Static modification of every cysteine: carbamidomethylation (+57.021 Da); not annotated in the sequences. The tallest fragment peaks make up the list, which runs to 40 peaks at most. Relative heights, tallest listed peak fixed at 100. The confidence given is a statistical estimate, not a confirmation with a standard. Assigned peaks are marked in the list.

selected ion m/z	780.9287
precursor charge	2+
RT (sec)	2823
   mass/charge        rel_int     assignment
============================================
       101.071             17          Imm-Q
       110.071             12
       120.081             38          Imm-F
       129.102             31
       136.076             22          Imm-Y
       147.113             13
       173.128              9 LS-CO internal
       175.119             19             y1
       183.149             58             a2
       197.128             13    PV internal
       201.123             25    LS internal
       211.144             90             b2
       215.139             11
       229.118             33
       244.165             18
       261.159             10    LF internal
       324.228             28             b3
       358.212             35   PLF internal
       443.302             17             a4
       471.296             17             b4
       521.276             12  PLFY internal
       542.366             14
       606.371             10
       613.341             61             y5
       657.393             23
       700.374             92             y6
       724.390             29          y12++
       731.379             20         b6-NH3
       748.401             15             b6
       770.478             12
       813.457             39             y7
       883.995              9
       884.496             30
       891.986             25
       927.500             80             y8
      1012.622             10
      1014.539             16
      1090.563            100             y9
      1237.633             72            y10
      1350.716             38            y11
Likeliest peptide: LPLFYNLSPVNQR
Estimated confidence: 99%
Precursor error: -2.0 ppm
Bond coverage: 9 of 12
Neutral mass: 1559.843 Da
Order not fixed by the main ion series: P9-Q12

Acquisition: Cleavage enzyme: trypsin. Fragmentation was carried out by HCD, with Orbitrap Exploris 480 as the instrument.